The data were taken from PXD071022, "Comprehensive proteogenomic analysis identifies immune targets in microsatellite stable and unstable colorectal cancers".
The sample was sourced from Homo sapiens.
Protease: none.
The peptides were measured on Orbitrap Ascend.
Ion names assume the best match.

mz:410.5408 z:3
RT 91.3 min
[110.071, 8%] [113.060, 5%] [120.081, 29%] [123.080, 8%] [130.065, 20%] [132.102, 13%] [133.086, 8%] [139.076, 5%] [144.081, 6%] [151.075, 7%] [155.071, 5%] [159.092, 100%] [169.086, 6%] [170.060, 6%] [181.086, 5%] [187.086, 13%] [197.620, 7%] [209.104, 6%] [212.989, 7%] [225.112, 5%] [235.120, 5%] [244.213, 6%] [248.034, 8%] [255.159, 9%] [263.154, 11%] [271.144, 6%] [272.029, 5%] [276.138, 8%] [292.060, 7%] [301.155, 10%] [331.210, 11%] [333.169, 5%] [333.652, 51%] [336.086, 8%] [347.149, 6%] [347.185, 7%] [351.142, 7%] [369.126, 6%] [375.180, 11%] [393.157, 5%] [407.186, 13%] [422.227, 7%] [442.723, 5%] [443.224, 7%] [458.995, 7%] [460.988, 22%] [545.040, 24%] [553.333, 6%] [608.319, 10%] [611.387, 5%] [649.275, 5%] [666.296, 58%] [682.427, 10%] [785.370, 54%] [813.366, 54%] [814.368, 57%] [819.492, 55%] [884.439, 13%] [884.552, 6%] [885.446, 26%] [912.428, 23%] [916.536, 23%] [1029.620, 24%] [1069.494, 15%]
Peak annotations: 132.102 = y1 +L | 422.227 = b3 +RQH | 276.138 = b4²⁺ +E | 666.296 = b5 +D | 333.652 = b5²⁺ | 813.366 = b6 +F | 407.186 = b6²⁺ | 912.428 = b7 +V | 649.275 = b5-NH3 | 785.370 = a6 | 884.439 = a7 | 110.071 = imm. H | 120.081 = imm. F | 159.092 = imm. W
Call: RQHEDFVWL
Reliability: 0.99
Modified residues: none | Calculated mass: 1228.5989 Da | Share of listed intensity explained: 44% | Bond coverage: 6 of 8 | Species: Homo sapiens | Precursor neutral mass: 1228.601 Da